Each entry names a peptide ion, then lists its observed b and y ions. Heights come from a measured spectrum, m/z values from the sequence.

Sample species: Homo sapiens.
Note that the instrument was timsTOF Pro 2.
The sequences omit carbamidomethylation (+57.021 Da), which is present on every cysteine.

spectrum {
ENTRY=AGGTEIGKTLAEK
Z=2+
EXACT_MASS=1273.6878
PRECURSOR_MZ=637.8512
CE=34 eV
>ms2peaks
1. 276.155 <500> y2+
2. 287.135 <376> b4+
3. 347.193 <432> y3+
4. 416.178 <444> b5+
5. 529.262 <179> b6+
6. 561.324 <500> y5+
7. 586.283 <216> b7+
8. 689.419 <346> y6+
9. 714.378 <241> b8+
10. 746.441 <1000> y7+
11. 815.426 <321> b9+
12. 859.525 <747> y8+
13. 928.510 <167> b10+
14. 988.567 <741> y9+
15. 999.547 <315> b11+
16. 1089.615 <333> y10+
17. 1128.589 <290> b12+
18. 1146.636 <321> y11+
}

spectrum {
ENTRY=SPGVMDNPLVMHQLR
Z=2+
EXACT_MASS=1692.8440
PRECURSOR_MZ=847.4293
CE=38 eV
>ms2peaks
1. 242.114 <750> b3+
2. 288.203 <513> y2+
3. 341.182 <1000> b4+
4. 416.262 <688> y3+
5. 472.222 <612> b5+
6. 553.320 <625> y4+
7. 587.249 <488> b6+
8. 684.361 <587> y5+
9. 701.292 <500> b7+
10. 783.429 <337> y6+
11. 911.429 <288> b9+
12. 993.566 <462> y8+
13. 1010.498 <125> b10+
14. 1107.609 <488> y9+
15. 1222.636 <625> y10+
16. 1278.597 <1000> b12+
17. 1353.677 <325> y11+
}

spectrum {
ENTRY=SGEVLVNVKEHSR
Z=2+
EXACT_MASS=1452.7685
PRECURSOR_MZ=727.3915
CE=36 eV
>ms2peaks
1. 373.172 <348> b4+
2. 486.256 <697> b5+
3. 528.253 <833> y4+
4. 656.347 <621> y5+
5. 869.459 <667> y7+
6. 968.527 <1000> y8+
7. 1081.611 <682> y9+
}

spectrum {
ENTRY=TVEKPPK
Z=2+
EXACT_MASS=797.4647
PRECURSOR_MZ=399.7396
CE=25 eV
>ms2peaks
1. 244.166 <172> y2+
2. 330.166 <224> b3+
3. 341.218 <480> y3+
4. 458.261 <110> b4+
5. 469.313 <299> y4+
6. 555.314 <214> b5+
7. 598.356 <1000> y5+
8. 652.366 <156> b6+
9. 697.424 <230> y6+
}